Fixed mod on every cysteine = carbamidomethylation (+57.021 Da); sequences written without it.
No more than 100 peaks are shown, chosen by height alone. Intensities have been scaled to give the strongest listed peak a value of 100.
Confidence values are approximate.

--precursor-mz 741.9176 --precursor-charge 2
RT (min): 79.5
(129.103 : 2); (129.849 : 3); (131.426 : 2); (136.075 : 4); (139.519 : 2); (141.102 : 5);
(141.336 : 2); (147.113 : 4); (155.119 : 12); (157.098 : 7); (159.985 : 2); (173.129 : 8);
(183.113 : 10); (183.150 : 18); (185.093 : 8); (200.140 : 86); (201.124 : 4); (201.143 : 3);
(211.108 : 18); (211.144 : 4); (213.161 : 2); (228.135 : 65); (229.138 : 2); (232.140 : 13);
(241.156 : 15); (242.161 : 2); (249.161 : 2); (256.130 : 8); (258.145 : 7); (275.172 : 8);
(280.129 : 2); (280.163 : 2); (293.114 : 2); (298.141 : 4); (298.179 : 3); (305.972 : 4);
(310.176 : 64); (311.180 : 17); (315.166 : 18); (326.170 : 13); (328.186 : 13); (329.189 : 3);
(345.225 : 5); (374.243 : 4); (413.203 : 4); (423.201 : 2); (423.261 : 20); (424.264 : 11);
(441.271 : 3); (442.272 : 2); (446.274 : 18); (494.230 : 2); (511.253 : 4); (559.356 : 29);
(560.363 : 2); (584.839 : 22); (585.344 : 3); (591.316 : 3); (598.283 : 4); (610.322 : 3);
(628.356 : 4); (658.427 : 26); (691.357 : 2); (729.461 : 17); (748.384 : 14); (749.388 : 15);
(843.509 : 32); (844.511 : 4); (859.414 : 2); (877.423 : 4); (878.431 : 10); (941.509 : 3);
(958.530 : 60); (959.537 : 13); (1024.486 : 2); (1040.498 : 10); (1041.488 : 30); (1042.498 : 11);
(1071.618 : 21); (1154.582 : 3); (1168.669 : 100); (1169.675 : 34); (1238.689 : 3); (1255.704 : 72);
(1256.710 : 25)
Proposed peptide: NISPIDNAVLTIGR
Chance of being right: 0.99
Mods: none; Elemental formula: C64H111N19O21; Share of listed intensity explained: 70%; Bonds covered: 11 of 13; Protein match: Peptidase, M20D family (CD630_32210, Q17ZW3); Location: 210-223; Organism: Clostridioides difficile; Observed mass: 1481.821 Da
Fragment assignments:
mz,ion
157.098,internal-SP-CO
173.129,internal-IS-CO
183.113,internal-IS-H2O
183.150,internal-PI-CO
185.093,internal-SP
200.140,a2
201.124,internal-IS
201.143,a2 M+1
211.108,b2-NH3
211.144,internal-PI
213.161,internal-VL
228.135,b2
229.138,b2 M+1
232.140,y2
298.141,b3-NH3
298.179,internal-ISP
315.166,b3
326.170,internal-PID
345.225,y3
413.203,internal-SPID
446.274,y4
511.253,internal-PIDNA
559.356,y5
560.363,y5 M+1
584.839,y11++
585.344,y11++ M+1
610.322,internal-PIDNAV
628.356,y12++
658.427,y6
729.461,y7
843.509,y8
844.511,y8 M+1
941.509,y9-NH3
958.530,y9
959.537,y9 M+1
1071.618,y10
1168.669,y11
1169.675,y11 M+1
1238.689,y12-NH3
1255.704,y12
1256.710,y12 M+1

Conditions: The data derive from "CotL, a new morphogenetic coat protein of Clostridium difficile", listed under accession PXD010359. Organism(s): Clostridioides difficile 630. Recorded for this sample: strain: 630; material: spores; extract: total spore proteins, urea 8 M. Enzymatic digestion was performed using trypsin. The mass spectrometer used was Q Exactive HF, with HCD as the fragmentation method.